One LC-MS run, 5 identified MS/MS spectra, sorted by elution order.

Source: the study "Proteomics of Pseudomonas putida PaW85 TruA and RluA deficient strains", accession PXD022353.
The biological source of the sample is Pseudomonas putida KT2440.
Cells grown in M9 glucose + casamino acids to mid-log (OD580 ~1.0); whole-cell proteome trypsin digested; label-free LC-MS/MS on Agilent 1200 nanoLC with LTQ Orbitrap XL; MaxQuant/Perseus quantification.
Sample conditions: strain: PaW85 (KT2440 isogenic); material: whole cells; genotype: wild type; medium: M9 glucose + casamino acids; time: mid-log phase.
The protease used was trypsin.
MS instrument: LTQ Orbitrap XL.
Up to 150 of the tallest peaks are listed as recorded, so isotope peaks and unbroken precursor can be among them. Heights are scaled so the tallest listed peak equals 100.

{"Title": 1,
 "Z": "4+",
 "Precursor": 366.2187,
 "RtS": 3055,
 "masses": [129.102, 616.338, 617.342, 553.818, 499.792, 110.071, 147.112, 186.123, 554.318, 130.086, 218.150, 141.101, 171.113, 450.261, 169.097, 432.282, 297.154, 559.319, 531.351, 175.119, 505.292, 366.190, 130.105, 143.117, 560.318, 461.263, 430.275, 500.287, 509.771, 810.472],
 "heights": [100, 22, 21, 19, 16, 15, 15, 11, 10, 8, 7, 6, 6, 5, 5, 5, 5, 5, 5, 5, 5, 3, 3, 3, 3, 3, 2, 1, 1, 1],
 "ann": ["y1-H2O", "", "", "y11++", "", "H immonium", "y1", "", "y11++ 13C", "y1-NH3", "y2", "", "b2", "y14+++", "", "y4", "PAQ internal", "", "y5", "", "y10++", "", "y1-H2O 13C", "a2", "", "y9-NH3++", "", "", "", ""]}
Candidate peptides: {"LGGKPAQAAHVTLAK": 0.99}

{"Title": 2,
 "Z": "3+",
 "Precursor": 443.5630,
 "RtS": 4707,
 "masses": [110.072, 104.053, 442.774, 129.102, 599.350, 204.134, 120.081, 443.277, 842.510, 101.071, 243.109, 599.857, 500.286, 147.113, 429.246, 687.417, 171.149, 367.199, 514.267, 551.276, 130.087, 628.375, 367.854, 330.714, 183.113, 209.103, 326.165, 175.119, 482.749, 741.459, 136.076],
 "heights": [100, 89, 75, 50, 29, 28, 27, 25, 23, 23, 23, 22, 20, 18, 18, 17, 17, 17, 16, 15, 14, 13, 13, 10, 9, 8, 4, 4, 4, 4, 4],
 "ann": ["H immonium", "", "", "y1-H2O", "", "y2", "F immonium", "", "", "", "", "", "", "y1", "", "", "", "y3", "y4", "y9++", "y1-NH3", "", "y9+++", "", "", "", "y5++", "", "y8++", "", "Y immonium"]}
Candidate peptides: {"LNHALEHFYGK": 0.99}

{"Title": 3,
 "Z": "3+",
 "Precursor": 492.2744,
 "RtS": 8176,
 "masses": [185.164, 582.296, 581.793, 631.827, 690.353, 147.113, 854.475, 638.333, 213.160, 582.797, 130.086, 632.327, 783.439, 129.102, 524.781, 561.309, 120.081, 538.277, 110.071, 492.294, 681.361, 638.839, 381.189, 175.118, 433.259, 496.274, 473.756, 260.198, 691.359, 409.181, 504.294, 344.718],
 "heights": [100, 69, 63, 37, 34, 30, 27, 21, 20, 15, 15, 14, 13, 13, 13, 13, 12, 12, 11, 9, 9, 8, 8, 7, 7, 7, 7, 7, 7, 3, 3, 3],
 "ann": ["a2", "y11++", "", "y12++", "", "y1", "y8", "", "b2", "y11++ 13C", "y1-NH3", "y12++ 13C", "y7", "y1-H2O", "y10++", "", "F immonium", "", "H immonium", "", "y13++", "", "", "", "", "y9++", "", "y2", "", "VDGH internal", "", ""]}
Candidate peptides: {"IVVDGHAAYFAAIK": 0.99}

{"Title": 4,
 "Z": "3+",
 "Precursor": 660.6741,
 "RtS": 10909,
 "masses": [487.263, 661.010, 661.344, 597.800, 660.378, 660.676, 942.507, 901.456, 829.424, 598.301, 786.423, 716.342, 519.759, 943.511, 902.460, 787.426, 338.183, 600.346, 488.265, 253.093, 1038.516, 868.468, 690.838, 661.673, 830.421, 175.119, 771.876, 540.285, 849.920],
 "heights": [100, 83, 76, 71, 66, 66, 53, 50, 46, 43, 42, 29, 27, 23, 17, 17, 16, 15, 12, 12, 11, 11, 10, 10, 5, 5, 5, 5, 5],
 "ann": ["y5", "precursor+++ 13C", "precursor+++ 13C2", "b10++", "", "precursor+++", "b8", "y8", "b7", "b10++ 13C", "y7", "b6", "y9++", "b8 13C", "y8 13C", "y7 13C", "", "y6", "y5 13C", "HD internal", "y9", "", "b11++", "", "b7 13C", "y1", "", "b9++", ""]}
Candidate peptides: {"MRADLEIIHDWIPAGSR": 0.99}

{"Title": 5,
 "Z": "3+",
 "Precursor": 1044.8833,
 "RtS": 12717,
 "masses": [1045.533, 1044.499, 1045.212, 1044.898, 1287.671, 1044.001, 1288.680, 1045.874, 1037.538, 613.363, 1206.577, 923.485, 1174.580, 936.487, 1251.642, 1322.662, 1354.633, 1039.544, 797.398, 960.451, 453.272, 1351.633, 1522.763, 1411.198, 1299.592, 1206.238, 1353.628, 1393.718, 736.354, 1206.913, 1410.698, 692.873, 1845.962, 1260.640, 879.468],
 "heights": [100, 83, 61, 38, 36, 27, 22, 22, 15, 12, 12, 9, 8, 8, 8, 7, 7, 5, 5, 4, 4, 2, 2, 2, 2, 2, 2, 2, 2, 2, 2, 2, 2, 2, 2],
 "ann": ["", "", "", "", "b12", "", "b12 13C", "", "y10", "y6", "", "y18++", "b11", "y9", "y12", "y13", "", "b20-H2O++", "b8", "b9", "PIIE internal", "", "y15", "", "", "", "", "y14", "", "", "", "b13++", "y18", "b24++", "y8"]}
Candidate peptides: {"MVAGTSHLYTLLPIIEAADVTGHEPAQVAK": 0.90}